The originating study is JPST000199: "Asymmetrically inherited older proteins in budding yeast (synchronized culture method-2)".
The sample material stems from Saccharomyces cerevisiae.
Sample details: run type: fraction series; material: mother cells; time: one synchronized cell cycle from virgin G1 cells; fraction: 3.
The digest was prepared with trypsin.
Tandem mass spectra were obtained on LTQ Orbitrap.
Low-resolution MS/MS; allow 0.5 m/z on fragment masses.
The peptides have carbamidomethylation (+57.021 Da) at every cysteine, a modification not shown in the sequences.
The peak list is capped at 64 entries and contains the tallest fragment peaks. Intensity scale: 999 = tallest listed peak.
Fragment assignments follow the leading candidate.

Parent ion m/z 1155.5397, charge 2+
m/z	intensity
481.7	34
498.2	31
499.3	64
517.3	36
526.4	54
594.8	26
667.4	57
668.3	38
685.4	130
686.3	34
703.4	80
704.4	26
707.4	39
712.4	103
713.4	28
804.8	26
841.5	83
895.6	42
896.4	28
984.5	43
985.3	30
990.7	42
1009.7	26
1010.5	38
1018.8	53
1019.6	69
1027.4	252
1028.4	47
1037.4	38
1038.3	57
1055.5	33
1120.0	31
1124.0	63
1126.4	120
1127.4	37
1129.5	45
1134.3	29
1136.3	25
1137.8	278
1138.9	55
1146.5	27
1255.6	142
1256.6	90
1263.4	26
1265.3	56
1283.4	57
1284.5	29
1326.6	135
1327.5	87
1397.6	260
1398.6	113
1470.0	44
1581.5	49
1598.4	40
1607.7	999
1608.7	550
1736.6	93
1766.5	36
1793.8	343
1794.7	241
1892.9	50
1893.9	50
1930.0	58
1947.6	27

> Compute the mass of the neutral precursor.
By the relation M = (m/z − 1.00728) × 2, M is 2309.065 Da.

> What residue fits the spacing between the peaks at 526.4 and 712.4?
The spacing comes out at 186.0. That corresponds to tryptophan (W), residue mass 186.1.

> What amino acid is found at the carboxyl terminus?
The residue is lysine (K).

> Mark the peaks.
526.4 is y4, 712.4 is y5 +W, 841.5 is y6 +E, 1027.4 is y7 +W, 1126.4 is y8 +V, 1255.6 is y9 +E, 1326.6 is y10 +A, 1397.6 is y11 +A, 1607.7 is y13 +PI, 1736.6 is y14 +E, 1793.8 is y15 +G, 1892.9 is y16 +V, 990.7 is y17++ +S, 517.3 is b5, 703.4 is b7 +GE, 984.5 is b10 +PIA, 1055.5 is b11 +A, 1283.4 is b13 +EV, 499.3 is b5-H2O, 685.4 is b7-H2O, 895.6 is b9-H2O, 1037.4 is b11-H2O, 1930.0 is b17-H2O, 1146.5 is precursor-H2O++, 686.3 is b7-H2O M+1, 704.4 is b7 M+1, 713.4 is y5 M+1, 985.3 is b10 M+1, 1028.4 is y7 M+1, 1127.4 is y8 M+1, 1256.6 is y9 M+1, 1284.5 is b13 M+1, 1327.5 is y10 M+1, 1398.6 is y11 M+1, 1608.7 is y13 M+1, 1794.7 is y15 M+1, 1893.9 is y16 M+1

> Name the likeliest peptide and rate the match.
  CLGSVGEPIAAEVWEWYSEK (prob. 99%)

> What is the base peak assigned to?
Assignment for m/z 1607.7: y13, i.e. the last 13 residues (PIAAEVWEWYSEK), charge 1+.

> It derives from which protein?
Acetyl-coenzyme A synthetase 1 (ACS1, Q01574), residues 438 to 457.

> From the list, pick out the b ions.
b5, b7, b10, b11 and b13.

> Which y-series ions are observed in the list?
y4, y5, y6, y7, y8, y9, y10, y11, y13, y14, y15, y16 and y17.